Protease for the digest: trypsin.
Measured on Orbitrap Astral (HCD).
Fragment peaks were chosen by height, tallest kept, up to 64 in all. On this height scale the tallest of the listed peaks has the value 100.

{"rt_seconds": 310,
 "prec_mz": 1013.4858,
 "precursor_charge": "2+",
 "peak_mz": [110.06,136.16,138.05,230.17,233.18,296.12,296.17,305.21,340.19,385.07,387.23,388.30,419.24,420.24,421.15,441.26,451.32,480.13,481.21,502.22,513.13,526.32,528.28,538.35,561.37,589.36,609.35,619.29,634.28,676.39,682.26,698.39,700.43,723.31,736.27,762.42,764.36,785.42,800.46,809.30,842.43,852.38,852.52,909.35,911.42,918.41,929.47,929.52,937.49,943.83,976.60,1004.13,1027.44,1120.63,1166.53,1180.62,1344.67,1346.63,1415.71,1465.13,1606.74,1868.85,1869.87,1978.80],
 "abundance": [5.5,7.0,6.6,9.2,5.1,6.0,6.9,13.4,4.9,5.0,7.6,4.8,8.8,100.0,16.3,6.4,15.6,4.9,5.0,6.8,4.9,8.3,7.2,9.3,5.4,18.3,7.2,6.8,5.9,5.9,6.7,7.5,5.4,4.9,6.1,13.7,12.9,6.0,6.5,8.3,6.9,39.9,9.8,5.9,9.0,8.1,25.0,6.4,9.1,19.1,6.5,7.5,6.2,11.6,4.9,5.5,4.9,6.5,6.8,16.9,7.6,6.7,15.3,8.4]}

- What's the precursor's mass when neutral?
  2024.957 Da, where the mass equals 2 times (m/z − 1.00728).

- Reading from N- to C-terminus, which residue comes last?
  Lysine, written K.

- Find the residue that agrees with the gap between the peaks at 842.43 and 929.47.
  Measured gap 87.04 versus residue mass 87.03: a match to serine (S).

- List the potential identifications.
  [TMTpro]-DPYC[Carbamidomethyl]AWSGSSC[Carbamidomethyl]K[TMTpro] (0.99)

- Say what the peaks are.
  m/z 305.21: whole tag
m/z 420.24: b1
m/z 421.15: int PYC[Carbamidomethyl]
m/z 451.32: y1
m/z 698.39: y3
m/z 785.42: y4
m/z 842.43: y5
m/z 911.42: b5
m/z 929.47: y6
m/z 1166.53: b7-H2O
m/z 1346.63: y9
m/z 1606.74: y11

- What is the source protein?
  Semaphorin-4B (SEMA4B, Q9NPR2), residues 540 to 551.

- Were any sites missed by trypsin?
  The peptide contains none.

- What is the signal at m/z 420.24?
  It is b1 at m/z 420.24: the first residue (D), charge 1+.

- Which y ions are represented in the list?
  y1, y3, y4, y5, y6, y9 and y11.